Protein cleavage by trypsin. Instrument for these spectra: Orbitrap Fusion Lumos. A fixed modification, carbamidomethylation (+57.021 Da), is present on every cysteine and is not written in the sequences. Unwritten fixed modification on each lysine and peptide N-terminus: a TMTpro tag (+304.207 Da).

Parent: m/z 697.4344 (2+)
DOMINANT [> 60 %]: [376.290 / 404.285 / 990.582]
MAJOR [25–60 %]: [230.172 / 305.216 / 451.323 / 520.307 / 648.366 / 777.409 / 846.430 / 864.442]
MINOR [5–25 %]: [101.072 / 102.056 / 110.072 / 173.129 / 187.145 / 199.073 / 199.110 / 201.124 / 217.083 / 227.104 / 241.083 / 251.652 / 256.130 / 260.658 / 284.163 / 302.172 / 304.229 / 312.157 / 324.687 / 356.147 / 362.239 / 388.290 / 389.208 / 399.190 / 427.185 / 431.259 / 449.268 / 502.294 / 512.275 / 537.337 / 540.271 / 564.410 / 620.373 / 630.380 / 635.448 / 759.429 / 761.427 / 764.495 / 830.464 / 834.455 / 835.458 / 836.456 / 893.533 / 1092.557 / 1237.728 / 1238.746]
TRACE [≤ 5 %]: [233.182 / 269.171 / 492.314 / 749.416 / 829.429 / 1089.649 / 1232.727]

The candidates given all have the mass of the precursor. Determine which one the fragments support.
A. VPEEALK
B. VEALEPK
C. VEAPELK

The answer is VPEEALK, option A. b and y ions with a match: 10 for A, 3 for B and 5 for C.

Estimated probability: 99%
What each peak is: [(451.323, "y1"), (564.410, "y2"), (635.448, "y3"), (764.495, "y4"), (893.533, "y5"), (990.582, "y6"), (404.285, "b1"), (630.380, "b3"), (759.429, "b4"), (830.464, "b5"), (376.290, "a1"), (356.147, "internal PEE"), (427.185, "internal PEEA"), (540.271, "internal PEEAL"), (102.056, "immonium E"), (305.216, "whole tag")]